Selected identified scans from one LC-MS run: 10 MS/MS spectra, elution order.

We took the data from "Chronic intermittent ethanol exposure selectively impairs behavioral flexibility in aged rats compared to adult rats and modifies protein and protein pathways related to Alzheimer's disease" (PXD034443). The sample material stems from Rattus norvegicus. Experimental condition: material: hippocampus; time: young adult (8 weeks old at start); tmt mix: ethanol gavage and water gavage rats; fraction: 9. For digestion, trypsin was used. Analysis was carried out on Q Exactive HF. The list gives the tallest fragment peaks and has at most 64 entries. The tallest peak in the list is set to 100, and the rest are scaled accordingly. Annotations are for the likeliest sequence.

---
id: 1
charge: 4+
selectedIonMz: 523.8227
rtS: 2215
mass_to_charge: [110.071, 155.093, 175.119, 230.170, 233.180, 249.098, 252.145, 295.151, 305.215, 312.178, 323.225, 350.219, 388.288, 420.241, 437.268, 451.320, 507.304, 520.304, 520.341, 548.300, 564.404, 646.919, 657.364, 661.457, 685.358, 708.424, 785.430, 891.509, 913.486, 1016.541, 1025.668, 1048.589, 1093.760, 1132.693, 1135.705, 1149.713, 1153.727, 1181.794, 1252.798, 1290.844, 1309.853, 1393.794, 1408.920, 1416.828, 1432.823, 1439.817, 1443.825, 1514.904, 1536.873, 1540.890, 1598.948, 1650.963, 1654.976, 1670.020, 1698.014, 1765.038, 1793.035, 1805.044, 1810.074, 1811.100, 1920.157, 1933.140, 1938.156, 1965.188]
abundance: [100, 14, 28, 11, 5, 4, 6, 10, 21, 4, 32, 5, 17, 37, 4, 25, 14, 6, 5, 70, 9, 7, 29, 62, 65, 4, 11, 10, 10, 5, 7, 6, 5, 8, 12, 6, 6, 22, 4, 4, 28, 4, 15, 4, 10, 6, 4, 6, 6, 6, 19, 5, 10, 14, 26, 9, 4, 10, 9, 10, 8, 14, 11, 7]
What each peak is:
y1	451.320
y2	564.404
y3	661.457
y4	1093.760
b1	420.241
b2	548.300
b3	685.358
y6-H2O	1290.844
a2	520.304
a3	657.364
internal-SK(tmtpro)	520.341
H immonium	110.071
tag ion	305.215
Best hit: (tmtpro)-DQHVQSK(tmtpro)PLK(tmtpro) 99%

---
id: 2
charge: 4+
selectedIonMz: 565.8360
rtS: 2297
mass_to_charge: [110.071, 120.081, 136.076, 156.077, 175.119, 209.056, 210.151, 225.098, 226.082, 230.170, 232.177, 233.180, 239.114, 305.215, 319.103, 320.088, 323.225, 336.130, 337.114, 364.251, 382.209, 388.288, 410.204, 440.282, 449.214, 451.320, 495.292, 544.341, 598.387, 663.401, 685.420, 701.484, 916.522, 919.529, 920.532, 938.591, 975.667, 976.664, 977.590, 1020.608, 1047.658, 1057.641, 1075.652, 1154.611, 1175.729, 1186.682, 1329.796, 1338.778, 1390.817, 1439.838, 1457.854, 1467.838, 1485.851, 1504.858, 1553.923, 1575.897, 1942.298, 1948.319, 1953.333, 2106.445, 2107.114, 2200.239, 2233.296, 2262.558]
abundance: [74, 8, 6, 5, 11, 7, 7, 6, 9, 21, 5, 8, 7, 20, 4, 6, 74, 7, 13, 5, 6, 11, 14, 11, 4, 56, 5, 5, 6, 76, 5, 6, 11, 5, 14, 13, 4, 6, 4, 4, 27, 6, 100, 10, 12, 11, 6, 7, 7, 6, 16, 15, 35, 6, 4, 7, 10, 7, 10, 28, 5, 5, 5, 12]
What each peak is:
y1	451.320
y3	663.401
b3	938.591
b4	1075.652
b4-H2O	1057.641
b7-H2O	1338.778
b8-NH3	1467.838
a4	1047.658
internal-PPSQ	410.204
H immonium	110.071
tag ion	305.215
Best hit: (tmtpro)-K(tmtpro)NSHPPSQIPDK(tmtpro) 90%

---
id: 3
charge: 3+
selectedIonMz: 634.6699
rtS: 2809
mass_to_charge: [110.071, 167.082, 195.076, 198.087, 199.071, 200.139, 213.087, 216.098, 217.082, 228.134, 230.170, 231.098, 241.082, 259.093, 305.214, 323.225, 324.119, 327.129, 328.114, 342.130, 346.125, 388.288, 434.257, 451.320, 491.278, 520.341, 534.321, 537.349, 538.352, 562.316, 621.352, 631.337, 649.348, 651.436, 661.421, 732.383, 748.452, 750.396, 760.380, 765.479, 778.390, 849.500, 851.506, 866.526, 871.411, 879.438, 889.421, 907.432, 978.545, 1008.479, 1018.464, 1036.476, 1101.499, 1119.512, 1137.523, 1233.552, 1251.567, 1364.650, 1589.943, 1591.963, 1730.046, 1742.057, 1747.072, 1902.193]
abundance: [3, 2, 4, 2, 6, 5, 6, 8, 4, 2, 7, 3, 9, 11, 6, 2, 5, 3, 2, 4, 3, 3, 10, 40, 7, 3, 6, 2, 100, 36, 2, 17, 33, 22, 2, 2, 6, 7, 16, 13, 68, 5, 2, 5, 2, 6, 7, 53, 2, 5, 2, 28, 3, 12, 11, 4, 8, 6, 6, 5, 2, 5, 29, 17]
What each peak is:
y1	451.320
y2	538.352
y3	651.436
y4	765.479
y5	866.526
b1	434.257
b2	491.278
b3	562.316
b4	649.348
b5	778.390
b6	907.432
b7	1036.476
b8	1137.523
b9	1251.567
b10	1364.650
y2-H2O	520.341
y4-NH3	748.452
y5-NH3	849.500
y6-NH3	978.545
b4-H2O	631.337
b5-H2O	760.380
b6-H2O	889.421
b7-H2O	1018.464
b8-H2O	1119.512
b9-H2O	1233.552
a3	534.321
a4	621.352
a5	750.396
a6	879.438
a7	1008.479
internal-TN-H2O	198.087
internal-SE-H2O	199.071
internal-NL-CO	200.139
internal-ET-H2O	213.087
internal-TN	216.098
internal-SE	217.082
internal-NL	228.134
internal-ET	231.098
internal-EE-H2O	241.082
internal-EE	259.093
internal-SEE-H2O	328.114
internal-SEE	346.125
tag ion	305.214
Best hit: (tmtpro)-EGASEEETNLSK(tmtpro) 99%

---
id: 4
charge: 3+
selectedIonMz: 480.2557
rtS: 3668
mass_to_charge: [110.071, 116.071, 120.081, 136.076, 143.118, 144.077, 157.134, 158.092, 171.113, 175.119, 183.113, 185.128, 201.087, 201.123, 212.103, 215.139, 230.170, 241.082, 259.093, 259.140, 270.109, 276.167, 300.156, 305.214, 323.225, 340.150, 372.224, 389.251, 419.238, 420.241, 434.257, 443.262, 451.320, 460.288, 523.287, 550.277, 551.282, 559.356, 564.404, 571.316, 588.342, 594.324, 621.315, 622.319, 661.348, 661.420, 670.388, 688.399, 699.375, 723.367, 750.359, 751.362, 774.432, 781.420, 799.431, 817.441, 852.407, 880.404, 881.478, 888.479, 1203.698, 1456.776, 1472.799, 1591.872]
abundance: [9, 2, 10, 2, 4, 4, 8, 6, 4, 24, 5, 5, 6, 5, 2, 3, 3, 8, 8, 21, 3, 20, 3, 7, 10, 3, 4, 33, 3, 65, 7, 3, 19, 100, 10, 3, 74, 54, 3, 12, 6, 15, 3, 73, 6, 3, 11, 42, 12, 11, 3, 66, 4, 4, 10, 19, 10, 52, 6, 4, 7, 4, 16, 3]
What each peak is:
y1	175.119
y2	276.167
y3	389.251
y4	460.288
y5	559.356
y6	688.399
y7	817.441
y8	888.479
b1	420.241
b2	551.282
b3	622.319
b4	751.362
b5	880.404
y1-NH3	158.092
y2-NH3	259.140
y3-NH3	372.224
y4-NH3	443.262
y6-H2O	670.388
y7-H2O	799.431
a2	523.287
a3	594.324
a4	723.367
a5	852.407
internal-VA-CO	143.118
internal-AI-CO	157.134
internal-VA	171.113
internal-AI	185.128
internal-AE	201.087
internal-IT	215.139
internal-EE-H2O	241.082
internal-EE	259.093
internal-EVA	300.156
tag ion	305.214
Best hit: (tmtpro)-DMAEEVAITR 99%

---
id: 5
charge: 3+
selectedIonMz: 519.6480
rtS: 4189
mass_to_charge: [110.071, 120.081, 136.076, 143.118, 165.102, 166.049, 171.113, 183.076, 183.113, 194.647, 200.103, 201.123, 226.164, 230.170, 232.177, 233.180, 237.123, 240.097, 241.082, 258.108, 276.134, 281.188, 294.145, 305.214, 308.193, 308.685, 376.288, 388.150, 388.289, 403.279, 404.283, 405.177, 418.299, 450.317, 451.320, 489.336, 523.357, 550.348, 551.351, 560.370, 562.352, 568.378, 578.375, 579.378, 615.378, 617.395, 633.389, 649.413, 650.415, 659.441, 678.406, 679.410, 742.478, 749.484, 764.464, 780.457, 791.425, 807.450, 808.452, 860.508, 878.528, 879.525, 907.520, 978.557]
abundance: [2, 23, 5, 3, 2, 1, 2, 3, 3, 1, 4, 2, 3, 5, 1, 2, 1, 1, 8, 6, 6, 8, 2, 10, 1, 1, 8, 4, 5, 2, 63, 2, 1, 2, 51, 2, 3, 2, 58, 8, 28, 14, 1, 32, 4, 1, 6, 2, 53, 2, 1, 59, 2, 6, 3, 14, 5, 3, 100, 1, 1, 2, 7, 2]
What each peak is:
y1	451.320
y1++	226.164
y2	579.378
y3	650.415
y4	749.484
y5	878.528
b1	404.283
b2	551.351
b3	679.410
b4	808.452
b5	907.520
b6	978.557
y2-NH3	562.352
y3-NH3	633.389
y5-H2O	860.508
b4-NH3	791.425
a1	376.288
a2	523.357
a4	780.457
a5	879.525
internal-VA-CO	143.118
internal-VA	171.113
internal-AQ	200.103
internal-QE-H2O	240.097
internal-QE	258.108
internal-FQ	276.134
internal-FQE	405.177
F immonium	120.081
tag ion	305.214
Best hit: (tmtpro)-VFQEVAQK(tmtpro) 99%

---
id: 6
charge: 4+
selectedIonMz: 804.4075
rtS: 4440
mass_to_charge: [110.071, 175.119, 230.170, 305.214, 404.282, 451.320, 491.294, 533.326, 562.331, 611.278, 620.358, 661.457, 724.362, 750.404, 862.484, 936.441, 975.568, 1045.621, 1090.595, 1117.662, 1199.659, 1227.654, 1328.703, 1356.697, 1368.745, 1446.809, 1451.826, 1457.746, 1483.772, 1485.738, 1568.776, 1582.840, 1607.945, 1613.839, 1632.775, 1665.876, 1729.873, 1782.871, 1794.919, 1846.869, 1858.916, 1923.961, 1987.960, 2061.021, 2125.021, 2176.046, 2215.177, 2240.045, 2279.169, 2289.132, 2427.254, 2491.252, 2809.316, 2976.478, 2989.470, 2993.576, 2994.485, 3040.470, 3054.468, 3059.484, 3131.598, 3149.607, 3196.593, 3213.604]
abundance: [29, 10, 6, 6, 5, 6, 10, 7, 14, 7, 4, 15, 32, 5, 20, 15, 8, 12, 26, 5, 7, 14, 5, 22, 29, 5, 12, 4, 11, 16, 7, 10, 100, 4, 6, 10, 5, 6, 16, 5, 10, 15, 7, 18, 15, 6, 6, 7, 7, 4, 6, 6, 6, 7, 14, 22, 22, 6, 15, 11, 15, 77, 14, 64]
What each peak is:
y1	175.119
y5	611.278
y6	724.362
y8	936.441
y9	1368.745
y10	1483.772
y11	1582.840
y12	1729.873
y13	1858.916
y14	1987.960
y15	2125.021
y16	2240.045
b1	404.282
b2	533.326
b3	620.358
b5	862.484
b6	975.568
b7	1090.595
b8	1227.654
b9	1356.697
b10	1485.738
b11	1632.775
b13	1846.869
b14	2279.169
b16	2491.252
b21	3040.470
y12-CH4SO	1665.876
y13-CH4SO	1794.919
y14-CH4SO	1923.961
y15-CH4SO	2061.021
y16-CH4SO	2176.046
y17-CH4SO	2289.132
b11-CH4SO	1568.776
b13-CH4SO	1782.871
b14-CH4SO	2215.177
b16-CH4SO	2427.254
b21-CH4SO	2976.478
a8	1199.659
a9	1328.703
a10	1457.746
H immonium	110.071
tag ion	305.214
Best hit: (tmtpro)-VESELLDHEEM(ox)VDK(tmtpro)PDIGSYER 99%

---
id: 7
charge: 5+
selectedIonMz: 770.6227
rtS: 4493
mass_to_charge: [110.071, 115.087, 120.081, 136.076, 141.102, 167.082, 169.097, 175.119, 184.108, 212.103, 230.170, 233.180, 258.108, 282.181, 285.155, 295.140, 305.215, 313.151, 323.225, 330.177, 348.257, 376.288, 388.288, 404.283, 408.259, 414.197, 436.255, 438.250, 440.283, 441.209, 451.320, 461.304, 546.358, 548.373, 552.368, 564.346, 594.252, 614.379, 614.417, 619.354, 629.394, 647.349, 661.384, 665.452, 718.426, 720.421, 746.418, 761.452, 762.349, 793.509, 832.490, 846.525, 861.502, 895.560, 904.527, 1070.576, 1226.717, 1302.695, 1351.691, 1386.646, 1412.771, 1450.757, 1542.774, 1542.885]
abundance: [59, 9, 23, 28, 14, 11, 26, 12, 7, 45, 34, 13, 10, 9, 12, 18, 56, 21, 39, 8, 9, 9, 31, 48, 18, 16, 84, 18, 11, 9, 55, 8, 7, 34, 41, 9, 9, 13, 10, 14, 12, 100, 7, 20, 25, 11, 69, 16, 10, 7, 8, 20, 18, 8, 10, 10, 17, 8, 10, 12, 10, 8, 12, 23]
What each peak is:
y1	451.320
y2	552.368
y3	665.452
y4	793.509
b1	436.255
b3	647.349
b4	746.418
b11-NH3	1450.757
a1	408.259
a3	619.354
a4	718.426
internal-PAI	282.181
internal-PNT-H2O	295.140
internal-PNT	313.151
internal-PNTQ	441.209
internal-PTEEH	594.252
H immonium	110.071
Y immonium	136.076
tag ion	305.215
Best hit: (tmtpro)-MPNVPNTQPAIMK(tmtpro)PTEEHPAYTQITK(tmtpro) 90%

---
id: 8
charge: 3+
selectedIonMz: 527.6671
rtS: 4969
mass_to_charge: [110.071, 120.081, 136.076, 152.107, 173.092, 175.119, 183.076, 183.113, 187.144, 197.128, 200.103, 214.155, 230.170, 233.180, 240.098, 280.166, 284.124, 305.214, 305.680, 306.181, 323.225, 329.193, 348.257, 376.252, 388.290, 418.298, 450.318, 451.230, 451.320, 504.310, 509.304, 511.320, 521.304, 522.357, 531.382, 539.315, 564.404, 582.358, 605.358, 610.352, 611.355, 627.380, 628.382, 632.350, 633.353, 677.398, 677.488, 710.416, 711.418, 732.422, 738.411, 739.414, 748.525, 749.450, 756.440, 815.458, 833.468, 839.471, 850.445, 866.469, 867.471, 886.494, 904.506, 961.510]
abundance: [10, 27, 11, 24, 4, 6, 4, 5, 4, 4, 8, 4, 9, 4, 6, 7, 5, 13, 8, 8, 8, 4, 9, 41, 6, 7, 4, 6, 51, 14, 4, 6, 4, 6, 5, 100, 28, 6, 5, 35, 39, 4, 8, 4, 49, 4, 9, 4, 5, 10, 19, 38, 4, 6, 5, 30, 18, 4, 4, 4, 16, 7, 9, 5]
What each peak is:
y1	451.320
y2	564.404
y3	677.488
y4	748.525
b1	376.252
b2	504.310
b3	633.353
b4	732.422
b5	833.468
b6	904.506
b5-H2O	815.458
b6-H2O	886.494
a1	348.257
a3	605.358
tag ion	305.214
Best hit: (tmtpro)-AQEVTALLK(tmtpro) 99%

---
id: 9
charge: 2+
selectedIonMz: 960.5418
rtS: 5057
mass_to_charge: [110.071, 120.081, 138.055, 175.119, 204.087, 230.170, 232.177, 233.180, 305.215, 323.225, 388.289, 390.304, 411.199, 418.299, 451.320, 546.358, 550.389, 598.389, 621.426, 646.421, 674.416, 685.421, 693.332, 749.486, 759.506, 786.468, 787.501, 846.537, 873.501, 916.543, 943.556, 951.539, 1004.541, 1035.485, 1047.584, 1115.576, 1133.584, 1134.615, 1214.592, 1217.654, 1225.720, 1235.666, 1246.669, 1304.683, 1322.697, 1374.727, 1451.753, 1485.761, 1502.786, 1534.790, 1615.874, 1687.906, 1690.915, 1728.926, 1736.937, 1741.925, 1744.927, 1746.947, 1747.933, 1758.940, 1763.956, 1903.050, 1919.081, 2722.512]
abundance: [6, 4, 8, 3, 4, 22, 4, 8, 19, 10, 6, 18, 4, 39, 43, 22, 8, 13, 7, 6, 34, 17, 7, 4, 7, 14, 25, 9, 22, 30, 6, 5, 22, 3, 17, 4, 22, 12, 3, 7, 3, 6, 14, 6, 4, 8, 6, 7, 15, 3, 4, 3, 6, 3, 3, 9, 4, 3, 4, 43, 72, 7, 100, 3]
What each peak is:
y1	451.320
y2	598.389
y3	685.421
y4	786.468
y5	873.501
y6	1004.541
y7	1133.584
y8	1246.669
y9	1374.727
y10	1502.786
b1	418.299
b2	546.358
b3	674.416
b4	787.501
b5	916.543
b6	1047.584
b7	1134.615
b8	1235.666
b9	1322.697
y7-H2O	1115.576
y10-NH3	1485.761
b8-H2O	1217.654
b9-H2O	1304.683
b10-H2O	1451.753
a1	390.304
a3	646.421
a4	759.506
p-H2O++	951.539
F immonium	120.081
tag ion	305.215
Best hit: (tmtpro)-IQQIEMSTSFK(tmtpro) 99%

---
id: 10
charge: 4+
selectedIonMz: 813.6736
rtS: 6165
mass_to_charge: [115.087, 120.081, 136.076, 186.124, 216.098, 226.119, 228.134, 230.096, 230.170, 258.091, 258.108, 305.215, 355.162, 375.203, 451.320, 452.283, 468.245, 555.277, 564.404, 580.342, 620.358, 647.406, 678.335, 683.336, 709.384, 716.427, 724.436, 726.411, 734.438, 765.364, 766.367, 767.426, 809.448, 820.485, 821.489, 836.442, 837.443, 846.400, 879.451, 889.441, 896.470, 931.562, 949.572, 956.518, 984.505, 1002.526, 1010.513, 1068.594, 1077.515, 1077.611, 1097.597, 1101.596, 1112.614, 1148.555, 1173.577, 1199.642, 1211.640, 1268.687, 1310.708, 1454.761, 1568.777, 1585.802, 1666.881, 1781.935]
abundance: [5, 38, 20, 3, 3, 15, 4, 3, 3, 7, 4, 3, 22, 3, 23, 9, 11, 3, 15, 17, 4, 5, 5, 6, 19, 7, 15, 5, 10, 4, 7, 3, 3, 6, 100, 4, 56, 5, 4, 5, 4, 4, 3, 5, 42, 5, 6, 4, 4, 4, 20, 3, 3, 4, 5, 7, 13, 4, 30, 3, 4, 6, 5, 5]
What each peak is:
y1	451.320
y2	564.404
y3	724.436
y4	821.489
y6	1112.614
y7	1199.642
y11	1666.881
b1	452.283
b2	580.342
b3	709.384
b4	837.443
b5	984.505
b6	1097.597
b7	1211.640
b8	1310.708
b10	1454.761
b11	1585.802
b11-NH3	1568.777
a4	809.448
a5	956.518
internal-SQ	216.098
internal-PQ	226.119
internal-LN	228.134
internal-PC(cam)-CO	230.096
internal-PC(cam)	258.091
internal-QE	258.108
internal-PQE	355.162
internal-FLN	375.203
internal-PQEL	468.245
internal-PQELS	555.277
internal-PQELSQ	683.336
F immonium	120.081
Y immonium	136.076
tag ion	305.215
Best hit: (tmtpro)-FQEQFLNVSGMPQELSQYPC(cam)LK(tmtpro) 99%
Likely co-fragmented peptide: (tmtpro)-AGTLSITEFADM(ox)LSGNAGGFR/3 at m/z 812.41, with b4 647.406, y7 678.335, b5 734.438, y8 765.364, b8 1077.611